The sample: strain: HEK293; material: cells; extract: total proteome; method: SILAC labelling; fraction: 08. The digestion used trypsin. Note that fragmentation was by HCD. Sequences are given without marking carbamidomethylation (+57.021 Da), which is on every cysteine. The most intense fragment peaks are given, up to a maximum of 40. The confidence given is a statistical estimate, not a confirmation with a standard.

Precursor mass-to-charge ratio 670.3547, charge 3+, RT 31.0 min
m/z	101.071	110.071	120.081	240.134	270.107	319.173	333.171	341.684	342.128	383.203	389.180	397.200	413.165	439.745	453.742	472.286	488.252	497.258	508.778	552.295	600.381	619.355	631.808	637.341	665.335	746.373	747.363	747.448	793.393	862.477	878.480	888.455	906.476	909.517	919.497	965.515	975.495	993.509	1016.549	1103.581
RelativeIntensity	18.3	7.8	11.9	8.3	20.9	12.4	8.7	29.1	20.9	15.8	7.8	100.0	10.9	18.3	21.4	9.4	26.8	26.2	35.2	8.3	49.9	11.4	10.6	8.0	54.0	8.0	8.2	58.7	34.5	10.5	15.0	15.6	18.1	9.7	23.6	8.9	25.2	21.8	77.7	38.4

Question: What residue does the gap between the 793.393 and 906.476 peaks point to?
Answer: The match is leucine or isoleucine (L/I): gap 113.083, residue mass 113.084.

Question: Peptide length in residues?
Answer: The peptide is 17 residues long.

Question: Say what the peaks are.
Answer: y(5) at 600.381; y(6) at 747.448; y(7) at 862.477; y(8) at 919.497; y(9) at 1016.549; y(9) 2+ at 508.778; y(10) at 1103.581; y(10) 2+ at 552.295; b(5) at 665.335; b(5) 2+ at 333.171; b(6) at 793.393; b(6) 2+ at 397.200; b(7) at 906.476; b(7) 2+ at 453.742; b(8) at 993.509; b(8) 2+ at 497.258; b(11) 2+ at 631.808; b(8)-H2O at 975.495; b(8)-H2O 2+ at 488.252; a(5) at 637.341; a(7) at 878.480; a(8) at 965.515; int(PGD) at 270.107; imm. Q at 101.071; imm. H at 110.071; imm. F at 120.081

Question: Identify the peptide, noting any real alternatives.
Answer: IEREHQISPGDFPSLRK
Match probability: 99%

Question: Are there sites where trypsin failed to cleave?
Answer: The sequence shows 2: after R3 and R16.

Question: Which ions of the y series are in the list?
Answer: y5, y6, y7, y8, y9 and y10.